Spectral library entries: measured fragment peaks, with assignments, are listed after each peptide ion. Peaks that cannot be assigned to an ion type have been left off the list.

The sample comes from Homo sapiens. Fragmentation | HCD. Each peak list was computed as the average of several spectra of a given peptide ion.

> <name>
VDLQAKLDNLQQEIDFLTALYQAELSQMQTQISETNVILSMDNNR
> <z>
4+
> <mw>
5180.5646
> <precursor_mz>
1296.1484
mz	INTENSITY	Ion
120.081	215	imm. F
136.075	158	imm. Y
175.119	258	y1
200.139	75	internal AK
201.087	39	internal AE
201.123	44	internal LS
212.103	64	internal QT-H2O
215.103	50	b2
216.098	266	internal SQ
229.118	58	internal DL
230.077	35	internal DN
230.113	130	internal QT
235.108	50	internal DF-CO
240.098	78	internal QE-H2O
242.150	149	internal LQ
257.124	49	internal QQ
258.108	88	internal QE
260.106	42	internal QM
263.102	54	internal DF
272.135	38	y2-NH3
286.176	40	internal LTA
289.161	72	y2
292.129	141	internal YQ
329.145	37	internal QAE
357.177	40	internal DLQ
363.167	37	internal YQA
371.192	36	internal QEI
376.187	83	internal IDF
386.174	103	y3-NH3
403.205	719	y3
456.246	92	b4
518.232	350	y4
527.282	55	b5
649.272	331	y5
655.381	35	b6
736.304	1000	y6
748.394	44	b13²⁺
748.892	59	b13²⁺ 13C
768.461	61	b7
849.388	826	y7
883.490	52	b8
962.472	718	y8
1061.541	111	y9
1110.621	57	b10
1175.587	129	y10
1238.671	48	b11
1239.667	67	b11 13C
1276.629	131	y11
1475.690	37	y13-NH3
1492.702	275	y13
1493.708	326	y13 13C
1605.793	62	y14
1606.797	70	y14 13C
ID confidence: secure, 99%

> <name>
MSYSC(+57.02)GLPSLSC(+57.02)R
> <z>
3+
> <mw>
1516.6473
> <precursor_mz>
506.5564
mz	INTENSITY	Ion
133.043	130	imm. C(cam)
136.076	94	imm. Y
157.097	59	internal PS-CO
167.081	30	internal PS-H2O
175.119	106	y1
185.092	62	internal PS
248.070	27	internal SC(+57.02)
318.123	46	y2-NH3
331.140	27	internal C(+57.02)GL
335.151	34	y2
360.179	197	y6²⁺
405.154	54	y3-NH3
422.182	207	y3
535.266	212	y4
604.287	31	y5-H2O
622.299	449	y5
701.340	207	y6-H2O
719.351	1000	y6
832.437	18	y7
ID confidence: secure, 99%